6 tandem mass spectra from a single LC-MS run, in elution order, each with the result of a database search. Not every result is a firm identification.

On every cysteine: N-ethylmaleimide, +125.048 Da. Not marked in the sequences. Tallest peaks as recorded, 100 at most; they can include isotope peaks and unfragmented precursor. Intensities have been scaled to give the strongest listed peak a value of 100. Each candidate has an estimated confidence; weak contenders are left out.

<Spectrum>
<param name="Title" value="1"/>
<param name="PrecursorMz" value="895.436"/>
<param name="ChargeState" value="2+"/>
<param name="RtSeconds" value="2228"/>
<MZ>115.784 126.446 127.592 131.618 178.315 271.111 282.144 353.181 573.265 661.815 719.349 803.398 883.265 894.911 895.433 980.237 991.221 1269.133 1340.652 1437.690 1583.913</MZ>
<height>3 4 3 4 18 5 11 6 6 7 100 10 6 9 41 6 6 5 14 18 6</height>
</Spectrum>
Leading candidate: [Acetyl]-AAPAPPMTSGTHGATQPR (confidence 60%) / other (confidence 40%)
Observed mass: 1788.857 Da
Fragment matches: {"282.144": "b3+", "353.181": "b4+", "661.815": "y13-H2O++", "719.349": "y14++", "803.398": "y16++", "895.433": "prec++", "1340.652": "y13+", "1437.690": "y14+"}

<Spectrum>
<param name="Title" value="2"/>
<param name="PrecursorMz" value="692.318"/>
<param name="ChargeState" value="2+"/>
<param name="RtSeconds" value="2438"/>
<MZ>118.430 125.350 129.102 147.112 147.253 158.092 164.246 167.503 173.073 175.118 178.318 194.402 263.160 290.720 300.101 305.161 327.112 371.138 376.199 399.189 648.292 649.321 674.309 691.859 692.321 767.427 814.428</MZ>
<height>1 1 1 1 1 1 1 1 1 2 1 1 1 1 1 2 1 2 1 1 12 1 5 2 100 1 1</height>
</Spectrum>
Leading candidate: unidentified
Observed mass: 1382.621 Da

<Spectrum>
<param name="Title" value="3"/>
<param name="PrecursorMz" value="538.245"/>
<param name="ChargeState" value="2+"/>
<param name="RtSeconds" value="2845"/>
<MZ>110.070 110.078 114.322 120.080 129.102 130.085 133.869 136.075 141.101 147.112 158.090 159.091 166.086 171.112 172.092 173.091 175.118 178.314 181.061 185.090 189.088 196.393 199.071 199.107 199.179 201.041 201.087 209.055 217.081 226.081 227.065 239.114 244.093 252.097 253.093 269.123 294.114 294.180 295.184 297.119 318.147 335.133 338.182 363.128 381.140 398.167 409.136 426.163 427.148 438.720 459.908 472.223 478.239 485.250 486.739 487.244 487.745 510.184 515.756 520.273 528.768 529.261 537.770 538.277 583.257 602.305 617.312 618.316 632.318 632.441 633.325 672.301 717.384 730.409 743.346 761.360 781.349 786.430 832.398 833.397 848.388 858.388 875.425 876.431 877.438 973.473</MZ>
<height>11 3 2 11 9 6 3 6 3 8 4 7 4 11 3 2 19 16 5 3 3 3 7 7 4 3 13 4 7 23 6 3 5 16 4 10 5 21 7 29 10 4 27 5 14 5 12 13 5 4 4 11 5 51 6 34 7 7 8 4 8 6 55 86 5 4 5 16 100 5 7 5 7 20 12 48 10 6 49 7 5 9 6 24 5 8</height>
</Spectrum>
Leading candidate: ENAEFFYR (confidence 98%)
Modified residues: none
Formula: C50H66N12O15
Share of listed intensity explained: 41%
Bond coverage: 6 of 7
Observed mass: 1074.475 Da
Fragment matches: {"120.080": "Imm-F", "136.075": "Imm-Y", "158.090": "y1-NH3+", "173.091": "internal-AE-CO", "175.118": "y1+", "201.087": "internal-AE", "226.081": "b2-H2O+", "227.065": "b2-NH3+", "244.093": "b2+", "297.119": "b3-H2O+", "338.182": "y2+", "426.163": "b4-H2O+", "427.148": "b4-NH3+", "485.250": "y3+", "632.318": "y4+", "633.325": "y4+ iso1", "743.346": "y5-H2O+", "761.360": "y5+", "832.398": "y6+", "833.397": "y6+ iso1"}

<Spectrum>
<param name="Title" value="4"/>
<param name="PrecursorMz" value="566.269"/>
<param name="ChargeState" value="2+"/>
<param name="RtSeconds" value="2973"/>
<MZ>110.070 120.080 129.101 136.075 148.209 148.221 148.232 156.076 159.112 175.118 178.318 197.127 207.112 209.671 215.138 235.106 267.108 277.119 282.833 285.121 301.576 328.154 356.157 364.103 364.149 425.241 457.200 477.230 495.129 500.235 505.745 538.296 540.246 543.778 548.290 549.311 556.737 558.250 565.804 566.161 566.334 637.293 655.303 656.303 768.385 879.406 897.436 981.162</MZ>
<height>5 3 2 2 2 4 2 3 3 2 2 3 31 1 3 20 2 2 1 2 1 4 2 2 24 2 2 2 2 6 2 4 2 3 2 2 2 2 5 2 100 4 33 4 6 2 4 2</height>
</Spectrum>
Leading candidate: unknown
Observed mass: 1130.523 Da

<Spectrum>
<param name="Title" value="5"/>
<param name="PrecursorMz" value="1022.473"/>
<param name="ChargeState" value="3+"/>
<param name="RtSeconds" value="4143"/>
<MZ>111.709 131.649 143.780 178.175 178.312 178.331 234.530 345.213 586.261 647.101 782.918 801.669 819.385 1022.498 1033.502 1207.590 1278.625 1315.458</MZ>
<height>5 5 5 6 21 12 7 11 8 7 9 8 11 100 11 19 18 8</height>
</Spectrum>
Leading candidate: TAEPASTNDSAESLADNLASSTLNDSSAPTK (confidence 60%) / other (confidence 40%)
Observed mass: 3064.397 Da
Fragment matches: {"345.213": "y3+", "819.385": "y8+", "1033.502": "y10+", "1207.590": "y12+", "1278.625": "y13+"}

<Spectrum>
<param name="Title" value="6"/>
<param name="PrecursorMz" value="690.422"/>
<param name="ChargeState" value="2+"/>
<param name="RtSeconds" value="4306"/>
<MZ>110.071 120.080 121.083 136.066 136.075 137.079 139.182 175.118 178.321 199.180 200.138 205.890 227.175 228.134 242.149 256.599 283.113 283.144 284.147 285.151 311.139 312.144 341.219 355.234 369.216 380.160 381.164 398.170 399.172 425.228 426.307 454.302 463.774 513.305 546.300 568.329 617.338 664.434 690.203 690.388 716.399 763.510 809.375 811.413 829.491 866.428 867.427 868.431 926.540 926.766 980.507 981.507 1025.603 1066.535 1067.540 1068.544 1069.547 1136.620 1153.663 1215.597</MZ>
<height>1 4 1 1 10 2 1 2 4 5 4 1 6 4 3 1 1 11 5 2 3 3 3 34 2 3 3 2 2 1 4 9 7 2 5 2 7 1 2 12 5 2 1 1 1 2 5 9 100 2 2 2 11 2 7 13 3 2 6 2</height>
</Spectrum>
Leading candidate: no confident match
Observed mass: 1378.829 Da

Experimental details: Organisms in this study: Yarrowia lipolytica and Rhodotorula toruloides. Conditions of this sample: strain: IFO0880; material: cells; method: label-free data-dependent acquisition, Orbitrap Fusion Lumos. Protein cleavage by trypsin. Fragmentation was carried out by HCD.